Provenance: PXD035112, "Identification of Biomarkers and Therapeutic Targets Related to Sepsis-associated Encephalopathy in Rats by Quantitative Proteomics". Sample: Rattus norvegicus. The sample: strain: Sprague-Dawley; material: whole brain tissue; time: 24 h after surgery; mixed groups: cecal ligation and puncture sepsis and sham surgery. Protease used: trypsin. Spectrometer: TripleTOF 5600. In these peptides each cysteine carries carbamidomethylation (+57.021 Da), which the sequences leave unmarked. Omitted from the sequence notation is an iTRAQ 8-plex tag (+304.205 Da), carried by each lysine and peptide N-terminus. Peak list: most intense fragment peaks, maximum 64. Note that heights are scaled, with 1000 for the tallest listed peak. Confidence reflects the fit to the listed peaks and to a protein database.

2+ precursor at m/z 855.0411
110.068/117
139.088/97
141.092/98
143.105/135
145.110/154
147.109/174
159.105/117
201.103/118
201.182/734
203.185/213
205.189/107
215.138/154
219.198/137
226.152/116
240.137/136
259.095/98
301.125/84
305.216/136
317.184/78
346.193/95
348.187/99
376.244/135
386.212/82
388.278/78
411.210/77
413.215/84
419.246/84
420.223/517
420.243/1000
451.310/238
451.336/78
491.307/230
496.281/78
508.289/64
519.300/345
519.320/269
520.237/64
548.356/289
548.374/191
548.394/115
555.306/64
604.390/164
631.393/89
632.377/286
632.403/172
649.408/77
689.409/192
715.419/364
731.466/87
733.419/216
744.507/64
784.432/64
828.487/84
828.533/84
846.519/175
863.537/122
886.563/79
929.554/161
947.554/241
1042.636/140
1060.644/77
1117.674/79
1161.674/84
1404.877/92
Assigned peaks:
y1	451.310
y2	548.374
y3	649.408
y5	863.537
b1	420.243
b2	519.300
b3	632.403
b4	733.419
b5	846.519
b6	947.554
b7	1060.644
b8	1161.674
y3-H2O	631.393
b4-H2O	715.419
b5-H2O	828.487
b6-H2O	929.554
b7-H2O	1042.636
a2	491.307
a3	604.390
What it could be: {"DVLTITLTPK": "99%"}
Modified residues: only the fixed ones; Chemical formula: C64[13C]14H137N17[15N]2O22; Explained intensity: 40%; Order not shown by the fragments: none